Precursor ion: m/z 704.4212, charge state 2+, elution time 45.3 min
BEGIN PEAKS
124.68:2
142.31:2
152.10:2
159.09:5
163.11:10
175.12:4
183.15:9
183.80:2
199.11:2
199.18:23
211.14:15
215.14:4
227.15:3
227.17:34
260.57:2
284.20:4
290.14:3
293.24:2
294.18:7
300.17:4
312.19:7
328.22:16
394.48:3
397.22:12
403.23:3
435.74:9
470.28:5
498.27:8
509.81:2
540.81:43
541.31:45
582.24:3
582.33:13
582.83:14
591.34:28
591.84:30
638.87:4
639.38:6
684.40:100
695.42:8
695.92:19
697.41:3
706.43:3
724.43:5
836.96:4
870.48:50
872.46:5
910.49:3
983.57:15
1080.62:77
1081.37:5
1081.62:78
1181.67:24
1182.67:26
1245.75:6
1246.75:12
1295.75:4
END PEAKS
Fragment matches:
- y(6)+, 684.40
- y(9)+ M+1, 1081.62
- y(9)+, 1080.62
- y(7)+, 870.48
- y(9)++ M+1, 541.31
- y(9)++, 540.81
- b(2)+, 227.17
- y(10)++ M+1, 591.84
- y(10)++, 591.34
- y(10)+ M+1, 1182.67
- y(10)+, 1181.67
- a(2)+, 199.18
- b(3)+, 328.22
- y(8)+, 983.57
- PL internal, 211.14
- y(10)-H2O++ M+1, 582.83
- y(10)-H2O++, 582.33
- PLW internal, 397.22
- y(7)++, 435.74
- PL-CO internal, 183.15
- precursor-H2O++, 695.42
- TPLW internal, 498.27
- LTP-H2O internal, 294.18
- LTP internal, 312.19
- y(11)-H2O++ M+1, 639.38
- imm(W), 159.09
- b(6)+, 724.43
- LW internal, 300.17
- y(1)+, 175.12
- LT internal, 215.14
- y(11)-H2O++, 638.87
- b(6)-H2O+, 706.43
- y(3)+, 403.23
- y(2)+, 290.14
- TP internal, 199.11
Call: ILTPLWPLAIDR (0.99)
Elemental formula: C68H110N16O16; Mass error: -0.5 ppm; Explained intensity: 87%; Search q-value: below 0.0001; Neutral mass: 1406.828 Da; Residues whose order the peaks leave open: P7-A9

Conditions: Species sampled: Ferrimicrobium acidiphilum DSM 19497. Experimental condition: strain: DSM 19497; material: cells. The sample was digested using trypsin. Mass spectrometer: Orbitrap Fusion. Fragmentation method: HCD.